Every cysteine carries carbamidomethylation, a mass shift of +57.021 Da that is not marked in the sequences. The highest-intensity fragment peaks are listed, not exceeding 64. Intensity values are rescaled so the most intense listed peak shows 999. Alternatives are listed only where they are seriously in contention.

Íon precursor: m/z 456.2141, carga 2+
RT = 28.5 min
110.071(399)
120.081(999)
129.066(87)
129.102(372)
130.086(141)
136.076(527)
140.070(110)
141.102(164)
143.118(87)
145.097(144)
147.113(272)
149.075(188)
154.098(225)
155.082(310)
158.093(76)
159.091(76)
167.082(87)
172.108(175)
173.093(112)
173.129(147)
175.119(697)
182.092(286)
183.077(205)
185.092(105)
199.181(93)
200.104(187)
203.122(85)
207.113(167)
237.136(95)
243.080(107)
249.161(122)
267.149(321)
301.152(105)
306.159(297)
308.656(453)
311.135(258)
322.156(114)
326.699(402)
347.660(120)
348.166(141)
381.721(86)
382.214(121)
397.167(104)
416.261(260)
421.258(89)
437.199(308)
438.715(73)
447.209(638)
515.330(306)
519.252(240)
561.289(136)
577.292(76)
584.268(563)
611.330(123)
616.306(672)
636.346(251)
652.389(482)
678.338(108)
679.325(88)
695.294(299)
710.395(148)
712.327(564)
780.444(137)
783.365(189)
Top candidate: QAQFMMR (0.99)
PTMs: none
Precursor mass error: -1.8 ppm
Explained intensity: 38%
Cleavages seen: 6 of 6
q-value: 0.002
Precursor neutral mass: 910.414 Da
Order not fixed by the main ion series: none
Annotated peaks: {"immonium F": 120.081, "y1": 175.119, "precursor-H2O++": 447.209, "y5": 712.327, "y4": 584.268, "y3": 437.199, "y5-NH3": 695.294, "y2": 306.159, "b2-H2O": 182.092, "b3-NH3": 311.135, "b2-NH3": 183.077, "y6": 783.365, "b2": 200.104, "a2": 172.108, "y1-NH3": 158.093}

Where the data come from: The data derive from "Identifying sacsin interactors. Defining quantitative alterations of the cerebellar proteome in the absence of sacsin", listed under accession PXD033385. Organisms in this study: Homo sapiens and Mus musculus. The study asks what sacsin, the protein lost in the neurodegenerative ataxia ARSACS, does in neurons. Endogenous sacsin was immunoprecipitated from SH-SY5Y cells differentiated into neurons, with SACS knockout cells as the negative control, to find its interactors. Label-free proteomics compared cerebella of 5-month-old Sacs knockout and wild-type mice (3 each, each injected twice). Conditions of this sample: strain: C57BL/6; material: cerebellum; genotype: Sacs knockout; extract: whole tissue lysate (8 M urea); method: Orbitrap Exploris 480. Proteolysis was carried out with trypsin. Note that fragmentation was by HCD.